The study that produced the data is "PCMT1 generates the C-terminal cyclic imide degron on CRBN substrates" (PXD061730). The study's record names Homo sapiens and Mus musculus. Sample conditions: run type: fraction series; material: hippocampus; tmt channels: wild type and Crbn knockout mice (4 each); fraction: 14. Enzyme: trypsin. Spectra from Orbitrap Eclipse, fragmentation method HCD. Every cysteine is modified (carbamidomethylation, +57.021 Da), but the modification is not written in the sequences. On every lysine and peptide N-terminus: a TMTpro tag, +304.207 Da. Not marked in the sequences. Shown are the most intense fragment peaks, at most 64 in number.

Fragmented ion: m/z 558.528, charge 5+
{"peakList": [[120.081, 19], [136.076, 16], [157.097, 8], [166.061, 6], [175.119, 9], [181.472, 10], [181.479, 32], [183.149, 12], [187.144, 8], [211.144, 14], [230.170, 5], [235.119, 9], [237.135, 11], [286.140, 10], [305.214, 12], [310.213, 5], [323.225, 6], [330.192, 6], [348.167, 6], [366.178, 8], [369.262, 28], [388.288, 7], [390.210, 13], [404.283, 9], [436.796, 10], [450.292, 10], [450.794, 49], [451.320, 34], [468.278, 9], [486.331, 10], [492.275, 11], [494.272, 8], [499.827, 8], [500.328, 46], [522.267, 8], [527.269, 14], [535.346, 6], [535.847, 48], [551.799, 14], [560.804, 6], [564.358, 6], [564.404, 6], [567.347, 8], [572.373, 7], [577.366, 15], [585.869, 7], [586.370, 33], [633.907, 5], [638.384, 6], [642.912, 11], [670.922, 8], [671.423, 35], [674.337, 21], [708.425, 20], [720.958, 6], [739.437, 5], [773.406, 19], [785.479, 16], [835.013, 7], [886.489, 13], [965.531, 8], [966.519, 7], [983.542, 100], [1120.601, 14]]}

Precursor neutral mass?
Take the m/z, subtract 1.00728, multiply what remains by 5, and you get 2787.604 Da.

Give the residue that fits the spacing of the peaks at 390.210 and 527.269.
The interval measures 137.059 and matches histidine (H), residue mass 137.059.

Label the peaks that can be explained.
120.08	imm F
136.08	imm Y
157.10	int. GV
175.12	y1
183.15	int. PL-CO
211.14	int. PL
235.12	int. HP
237.14	int. VH
286.14	int. GVE
305.21	cleaved tag
310.21	int. PLV
348.17	int. EVH-H2O
366.18	int. EVH
369.26	b1(2+)
390.21	y3
450.79	b2(2+)
492.28	y8(2+)
500.33	b3(2+)
527.27	y4
535.85	b4(2+)
551.80	y9-H2O(2+)
560.80	y9(2+)
577.37	b5-H2O(2+)
586.37	b5(2+)
633.91	b6-H2O(2+)
642.91	b6(2+)
671.42	b7(2+)
674.34	y5
720.96	b8(2+)
773.41	y6
785.48	b9(2+)
835.01	b10(2+)
886.49	y7
965.53	y8-H2O
966.52	y8-NH3
983.54	y8
1120.60	y9

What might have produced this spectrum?
KYVATLGVEVHPLVFHTNR
Reliability: very high
Alternatives: nothing close

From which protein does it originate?
GTP-binding nuclear protein Ran (RAN, P62826, Homo sapiens), residues 38 to 56.